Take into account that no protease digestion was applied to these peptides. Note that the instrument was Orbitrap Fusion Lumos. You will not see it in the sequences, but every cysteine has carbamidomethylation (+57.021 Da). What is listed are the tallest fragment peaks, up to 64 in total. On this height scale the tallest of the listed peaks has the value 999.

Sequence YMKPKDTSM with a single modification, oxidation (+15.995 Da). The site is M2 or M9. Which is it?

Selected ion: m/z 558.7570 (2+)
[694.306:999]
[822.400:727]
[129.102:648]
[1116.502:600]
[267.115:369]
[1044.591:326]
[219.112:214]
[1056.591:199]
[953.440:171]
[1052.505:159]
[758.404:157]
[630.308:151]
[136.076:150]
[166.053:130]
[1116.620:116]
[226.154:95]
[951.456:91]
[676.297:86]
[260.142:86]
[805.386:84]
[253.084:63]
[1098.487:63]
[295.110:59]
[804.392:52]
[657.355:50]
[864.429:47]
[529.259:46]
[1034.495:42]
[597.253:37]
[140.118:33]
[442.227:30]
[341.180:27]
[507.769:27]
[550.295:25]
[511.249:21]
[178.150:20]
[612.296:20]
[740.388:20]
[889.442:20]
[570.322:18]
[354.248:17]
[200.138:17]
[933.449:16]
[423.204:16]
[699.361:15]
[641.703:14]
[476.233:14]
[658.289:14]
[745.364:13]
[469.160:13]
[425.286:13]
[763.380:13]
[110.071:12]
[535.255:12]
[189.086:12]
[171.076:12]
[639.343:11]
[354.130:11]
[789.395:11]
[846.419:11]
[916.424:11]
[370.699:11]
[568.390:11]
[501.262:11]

So it is M9: YMKPKDTSM(+15.99). There is a fit between y1 at 166.053, y6 at 694.306 and y7 at 822.400 and M9, and none between y1 at 166.053, y6 at 694.306 and y7 at 822.400 and M2.

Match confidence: 99%
Fragment matches: y1 (166.053) | y2 (253.084) | y3 (354.130) | y4 (469.160) | y5 (597.253) | y6 (694.306) | y7 (822.400) | y8 (953.440) | b2 (295.110) | b3 (423.204) | b6 (763.380) | b7 (864.429) | b8 (951.456) | b8^2 (476.233) | y2-64 (189.086) | y6-64 (630.308) | y6-18 (676.297) | y7-64 (758.404) | y7-18 (804.392) | y8-64 (889.442) | b6-18 (745.364) | b7-18 (846.419) | b8-18 (933.449) | a2 (267.115) | parent (1116.502) | int KP (226.154) | int MK (260.142) | int PKD (341.180) | int KPK (354.248) | int PKDT (442.227) | int PKDTS (529.259) | Imm-Y (136.076)